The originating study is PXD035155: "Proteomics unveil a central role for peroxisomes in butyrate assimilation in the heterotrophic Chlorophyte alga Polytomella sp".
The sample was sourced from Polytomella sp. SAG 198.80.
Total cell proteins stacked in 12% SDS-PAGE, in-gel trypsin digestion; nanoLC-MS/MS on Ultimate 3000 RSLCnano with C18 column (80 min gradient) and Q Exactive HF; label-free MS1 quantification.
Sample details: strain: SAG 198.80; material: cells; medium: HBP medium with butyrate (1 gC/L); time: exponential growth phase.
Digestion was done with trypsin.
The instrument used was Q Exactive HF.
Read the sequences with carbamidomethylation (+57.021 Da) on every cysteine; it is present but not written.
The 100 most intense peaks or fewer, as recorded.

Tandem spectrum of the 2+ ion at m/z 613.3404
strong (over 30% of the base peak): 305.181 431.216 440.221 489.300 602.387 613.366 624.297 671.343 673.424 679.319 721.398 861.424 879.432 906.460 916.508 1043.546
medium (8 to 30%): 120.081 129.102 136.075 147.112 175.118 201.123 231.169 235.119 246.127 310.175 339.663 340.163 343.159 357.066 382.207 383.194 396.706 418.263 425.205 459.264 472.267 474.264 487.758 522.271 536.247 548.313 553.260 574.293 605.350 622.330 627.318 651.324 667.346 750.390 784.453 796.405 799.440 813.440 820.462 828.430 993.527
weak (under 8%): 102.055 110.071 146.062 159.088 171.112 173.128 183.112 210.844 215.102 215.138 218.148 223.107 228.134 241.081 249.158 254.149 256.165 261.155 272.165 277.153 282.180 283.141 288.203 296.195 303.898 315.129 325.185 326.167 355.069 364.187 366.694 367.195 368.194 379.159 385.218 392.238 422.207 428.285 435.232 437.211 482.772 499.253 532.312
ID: [-17.0265]-QVVDQALAISAK
Certainty: 0.99
Modified residues: cyclisation to pyroglutamate on the N-terminus; Chemical formula: C54H92N14O18; Bonds covered: 9 of 11; Protein: Acetyl-coenzyme A synthetase (PPAR00522_LOCUS11893, A0A6U0VSC6); Residues: 215-226; Order not shown by the fragments: Q1-V3
What each peak is: y1-H2O = 129.102 | y1 = 147.112 | a2 = 183.112 | y2-NH3 = 201.123 | y2 = 218.148 | ALA internal = 256.165 | a3 = 282.180 | y3 = 305.181 | b3 = 310.175 | DQA internal = 315.129 | VDQ internal = 343.159 | y8-H2O++ = 392.238 | y4 = 418.263 | b4 = 425.205 | y5 = 489.300 | b5 = 553.260 | y6 = 602.387 | b6 = 624.297 | y7 = 673.424 | y8-NH3 = 784.453 | y9 = 916.508